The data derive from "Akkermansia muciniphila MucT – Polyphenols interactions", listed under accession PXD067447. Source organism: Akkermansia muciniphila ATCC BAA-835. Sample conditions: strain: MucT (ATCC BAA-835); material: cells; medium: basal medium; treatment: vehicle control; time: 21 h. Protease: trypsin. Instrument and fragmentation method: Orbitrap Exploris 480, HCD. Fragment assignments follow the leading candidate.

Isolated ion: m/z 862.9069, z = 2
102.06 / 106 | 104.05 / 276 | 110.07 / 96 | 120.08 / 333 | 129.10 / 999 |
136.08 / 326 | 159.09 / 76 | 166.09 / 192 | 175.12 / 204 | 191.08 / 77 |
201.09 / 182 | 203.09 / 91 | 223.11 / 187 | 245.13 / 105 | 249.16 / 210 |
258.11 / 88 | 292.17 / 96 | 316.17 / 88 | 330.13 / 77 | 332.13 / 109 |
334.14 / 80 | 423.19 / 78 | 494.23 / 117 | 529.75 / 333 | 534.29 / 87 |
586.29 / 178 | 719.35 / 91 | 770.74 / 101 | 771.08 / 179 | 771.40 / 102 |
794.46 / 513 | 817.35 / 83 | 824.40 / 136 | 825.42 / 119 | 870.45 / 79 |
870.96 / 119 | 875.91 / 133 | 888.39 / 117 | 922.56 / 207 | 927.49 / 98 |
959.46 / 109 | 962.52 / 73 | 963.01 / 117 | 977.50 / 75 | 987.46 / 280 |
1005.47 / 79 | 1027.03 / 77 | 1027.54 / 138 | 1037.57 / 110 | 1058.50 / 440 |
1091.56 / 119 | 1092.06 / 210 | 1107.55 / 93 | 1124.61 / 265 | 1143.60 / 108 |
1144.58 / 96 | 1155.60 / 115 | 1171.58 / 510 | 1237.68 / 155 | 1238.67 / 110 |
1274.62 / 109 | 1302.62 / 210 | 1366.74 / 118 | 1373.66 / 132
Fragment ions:
| m/z | ion |
|---|---|
| 166.09 | y1 |
| 223.11 | y2 |
| 423.19 | y4 |
| 817.35 | b7 |
| 888.39 | b8 |
| 987.46 | b9 |
| 494.23 | b9++ |
| 1058.50 | b10 |
| 529.75 | b10++ |
| 1171.58 | b11 |
| 586.29 | b11++ |
| 1302.62 | b12 |
| 1373.66 | b13 |
| 334.14 | y3-H2O |
| 191.08 | a2 |
| 959.46 | a9 |
| 1274.62 | a12 |
| 258.11 | internal AEG |
| 316.17 | internal ALM |
| 330.13 | internal EEA |
| 332.13 | internal MAE |
| 102.06 | imm E |
| 104.05 | imm M |
| 120.08 | imm F |
Interpretation: SMPSREEAVALMAEGF
Confidence: 99%
Could also be: none
PTMs: none
Molecular formula: C73H117N19O25S2
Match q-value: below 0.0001
Protein: PfkB domain protein (Amuc_0075, B2ULD1)
Protein's organism: Akkermansia muciniphila
Measured neutral mass: 1723.799 Da
Stretches of unproven order: S1-E7
Another precursor seems to contribute: LYKEEAIMELELSDKPFVLYR/3 at m/z 862.79, with y1 175.12, b4 534.29, y6 794.46, y7 922.56, y8 1037.57, y9 1124.61, y11 1366.74